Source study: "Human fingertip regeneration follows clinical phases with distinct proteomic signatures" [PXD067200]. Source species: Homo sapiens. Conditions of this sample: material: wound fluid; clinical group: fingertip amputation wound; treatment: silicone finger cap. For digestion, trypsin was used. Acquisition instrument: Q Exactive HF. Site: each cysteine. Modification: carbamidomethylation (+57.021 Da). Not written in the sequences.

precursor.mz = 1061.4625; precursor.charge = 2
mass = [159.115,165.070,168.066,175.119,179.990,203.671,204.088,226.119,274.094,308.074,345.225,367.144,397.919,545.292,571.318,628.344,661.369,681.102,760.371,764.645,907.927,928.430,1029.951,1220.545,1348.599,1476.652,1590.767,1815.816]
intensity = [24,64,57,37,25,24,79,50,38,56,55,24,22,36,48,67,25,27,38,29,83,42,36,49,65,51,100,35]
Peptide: M[Oxidation]CPQLQQYEM[Dioxidation]HGPEGLR 90%
Chemical formula: C87H136N26O30S3
Theoretical neutral mass: 2120.9078 Da
Explained intensity: 47%
Backbone bonds with an ion: 9 of 16
Protein's organism: Homo sapiens
Measured neutral mass: 2120.910 Da
Residues whose order the peaks leave open: M1-C2, P3-L5, Y8-E9, M10-H11, P13-E14, G15-L16
Assignments: y15++ at 907.927; y6 at 628.344; y11 at 1348.599; b2 at 308.074; y3 at 345.225; y12 at 1476.652; internal PQ at 226.119; y10 at 1220.545; y5 at 571.318; y8 at 928.430; y1 at 175.119